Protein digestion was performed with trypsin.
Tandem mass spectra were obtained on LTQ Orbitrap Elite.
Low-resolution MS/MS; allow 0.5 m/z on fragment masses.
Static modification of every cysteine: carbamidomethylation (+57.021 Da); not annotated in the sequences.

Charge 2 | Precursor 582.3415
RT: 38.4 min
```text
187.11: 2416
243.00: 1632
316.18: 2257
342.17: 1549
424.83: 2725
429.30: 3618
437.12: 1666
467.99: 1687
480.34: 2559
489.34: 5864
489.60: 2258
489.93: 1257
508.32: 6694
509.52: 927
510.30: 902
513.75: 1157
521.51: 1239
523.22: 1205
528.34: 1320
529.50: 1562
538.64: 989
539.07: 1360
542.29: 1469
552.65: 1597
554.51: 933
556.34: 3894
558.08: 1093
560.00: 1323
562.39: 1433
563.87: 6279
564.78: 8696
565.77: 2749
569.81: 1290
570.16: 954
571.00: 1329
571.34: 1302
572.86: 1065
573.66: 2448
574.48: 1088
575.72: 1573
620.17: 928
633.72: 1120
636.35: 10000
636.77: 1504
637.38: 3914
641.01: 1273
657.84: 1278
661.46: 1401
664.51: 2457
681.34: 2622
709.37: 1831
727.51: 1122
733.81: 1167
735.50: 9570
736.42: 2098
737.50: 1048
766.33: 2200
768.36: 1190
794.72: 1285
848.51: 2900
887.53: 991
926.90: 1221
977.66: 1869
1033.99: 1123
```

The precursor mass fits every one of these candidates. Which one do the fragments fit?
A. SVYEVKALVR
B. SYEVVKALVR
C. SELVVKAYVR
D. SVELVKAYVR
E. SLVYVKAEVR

The peptide is SVELVKAYVR (D). Counting the matched b and y ions gives 4 for A, 1 for B, 8 for C, 14 for D and 2 for E.

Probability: 99%
Fragment ions: [(508.32, "y4"), (636.35, "y5 +K"), (735.50, "y6 +V"), (848.51, "y7 +L"), (424.83, "y7^2+"), (977.66, "y8 +E"), (489.34, "y8^2+"), (539.07, "y9^2+ +V"), (187.11, "b2 +SV"), (316.18, "b3 +E"), (429.30, "b4 +L"), (528.34, "b5 +V"), (727.51, "b7 +KA"), (709.37, "b7-18"), (736.42, "y6 isotope")]